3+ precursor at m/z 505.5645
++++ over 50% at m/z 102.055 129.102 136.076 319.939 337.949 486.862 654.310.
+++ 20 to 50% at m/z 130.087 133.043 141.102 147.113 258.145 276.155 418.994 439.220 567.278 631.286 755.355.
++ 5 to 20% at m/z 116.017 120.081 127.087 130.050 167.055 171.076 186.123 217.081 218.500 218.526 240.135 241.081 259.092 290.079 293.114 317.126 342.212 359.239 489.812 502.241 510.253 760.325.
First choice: [+57.0215]-KGVC[+57.0215]EETSGAYEK (low, 60%); else K[+57.0215]GVC[+57.0215]EETSGAYEK (very low, 15%); else anything else (very low, 25%)
Localization is not certain.
Measured neutral mass: 1513.672 Da
Annotated peaks (top candidate):
102.055: immonium E
129.102: y1-H2O
130.087: y1-NH3
133.043: immonium C(cam)
136.076: immonium Y
147.113: y1
186.123: b1
258.145: y2-H2O
276.155: y2
317.126: GVC[+57.0215] internal
342.212: b3
439.220: y3
502.241: b4
510.253: y4
567.278: y5
631.286: b5
654.310: y6
755.355: y7
760.325: b6

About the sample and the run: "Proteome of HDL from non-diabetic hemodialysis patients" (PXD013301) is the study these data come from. The sample derives from Homo sapiens. Recorded for this sample: material: HDL from plasma; clinical group: hemodialysis, non-diabetic. Digested with trypsin. The data come from Q Exactive.